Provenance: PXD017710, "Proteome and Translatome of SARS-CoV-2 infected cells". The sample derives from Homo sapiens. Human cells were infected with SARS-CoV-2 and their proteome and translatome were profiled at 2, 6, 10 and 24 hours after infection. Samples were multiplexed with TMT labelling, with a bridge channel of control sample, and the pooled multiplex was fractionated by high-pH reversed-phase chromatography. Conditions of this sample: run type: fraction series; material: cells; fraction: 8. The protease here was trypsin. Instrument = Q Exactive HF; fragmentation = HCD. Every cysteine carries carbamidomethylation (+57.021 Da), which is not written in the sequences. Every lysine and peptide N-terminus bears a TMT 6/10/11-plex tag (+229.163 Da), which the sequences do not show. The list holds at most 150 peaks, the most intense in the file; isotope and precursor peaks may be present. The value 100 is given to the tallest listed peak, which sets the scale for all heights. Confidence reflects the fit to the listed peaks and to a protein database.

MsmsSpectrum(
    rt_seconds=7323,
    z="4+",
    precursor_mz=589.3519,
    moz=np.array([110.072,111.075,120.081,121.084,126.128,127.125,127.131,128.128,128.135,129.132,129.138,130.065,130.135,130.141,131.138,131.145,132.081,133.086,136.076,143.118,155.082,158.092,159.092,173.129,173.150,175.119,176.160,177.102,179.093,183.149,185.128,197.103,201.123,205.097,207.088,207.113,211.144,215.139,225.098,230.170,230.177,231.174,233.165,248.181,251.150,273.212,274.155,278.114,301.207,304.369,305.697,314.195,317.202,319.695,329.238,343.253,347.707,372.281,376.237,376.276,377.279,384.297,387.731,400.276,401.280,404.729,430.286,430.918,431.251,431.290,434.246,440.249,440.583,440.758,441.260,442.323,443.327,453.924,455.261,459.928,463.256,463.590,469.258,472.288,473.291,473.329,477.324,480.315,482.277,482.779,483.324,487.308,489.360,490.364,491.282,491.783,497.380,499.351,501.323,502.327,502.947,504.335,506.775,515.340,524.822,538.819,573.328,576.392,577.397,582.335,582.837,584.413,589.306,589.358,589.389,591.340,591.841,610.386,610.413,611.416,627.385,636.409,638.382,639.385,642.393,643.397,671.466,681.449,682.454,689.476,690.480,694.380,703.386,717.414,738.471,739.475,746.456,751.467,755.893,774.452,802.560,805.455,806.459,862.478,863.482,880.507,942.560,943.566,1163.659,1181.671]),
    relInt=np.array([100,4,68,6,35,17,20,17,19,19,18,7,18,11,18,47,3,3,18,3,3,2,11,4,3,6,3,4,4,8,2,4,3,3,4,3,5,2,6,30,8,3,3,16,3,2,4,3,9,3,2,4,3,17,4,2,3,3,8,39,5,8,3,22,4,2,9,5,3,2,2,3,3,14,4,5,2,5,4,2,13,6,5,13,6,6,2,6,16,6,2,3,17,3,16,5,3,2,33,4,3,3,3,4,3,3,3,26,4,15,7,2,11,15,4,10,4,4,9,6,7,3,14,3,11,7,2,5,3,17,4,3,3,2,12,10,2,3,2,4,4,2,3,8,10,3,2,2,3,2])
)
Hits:
1. SLAHLETLSHSFILSLK: 99%
PTMs: only the fixed ones; Elemental formula: C103[13C]8H182N24[15N]2O29; Precursor mass error: +0.4 ppm; Share of listed intensity explained: 65%; Cleavages seen: 15 of 16; From protein: NBAS subunit of NRZ tethering complex (NBAS, A2RRP1); Protein positions: 1961-1977; Protein's organism: Homo sapiens; Residues the ladder does not order: L8-S9
Assigned peaks: 110.07 = immonium H, 111.08 = immonium H M+1, 120.08 = immonium F, 121.08 = immonium F M+1, 126.13 = reporter ion, 127.13 = reporter ion, 127.13 = reporter ion, 128.13 = reporter ion, 128.14 = reporter ion, 129.13 = reporter ion, 129.14 = reporter ion, 130.14 = reporter ion, 130.14 = reporter ion, 131.14 = reporter ion, 131.15 = reporter ion, 173.13 = LS-CO internal, 185.13 = LA internal, 197.10 = SH-CO internal, 201.12 = LS internal, 207.09 = SH-H2O internal, 215.14 = TL internal, 225.10 = SH internal, 230.17 = cleaved tag, 231.17 = cleaved tag M+1, 251.15 = HL internal, 317.20 = b1, 319.70 = b4²⁺, 376.24 = b5²⁺, 376.28 = y1, 377.28 = y1 M+1, 430.29 = b2, 431.29 = b2 M+1, 440.25 = b10³⁺, 440.58 = b10³⁺ M+1, 440.76 = b6²⁺, 441.26 = b6²⁺ M+1, 469.26 = b11³⁺, 473.33 = a3, 482.28 = b7-H2O²⁺, 482.78 = b7-H2O²⁺ M+1, 489.36 = y2, 490.36 = y2 M+1, 491.28 = b7²⁺, 491.78 = b7²⁺ M+1, 501.32 = b3, 502.33 = b3 M+1, 538.82 = b8-H2O²⁺, 576.39 = y3, 577.40 = y3 M+1, 582.34 = b9-H2O²⁺, 582.84 = b9-H2O²⁺ M+1, 591.34 = b9²⁺, 591.84 = b9²⁺ M+1, 610.39 = a4, 638.38 = b4, 639.39 = b4 M+1, 671.47 = y4-H2O, 689.48 = y4, 690.48 = y4 M+1, 694.38 = b11-H2O²⁺, 703.39 = b11²⁺, 751.47 = b5, 802.56 = y5, 880.51 = b6, 1163.66 = b9-H2O, 1181.67 = b9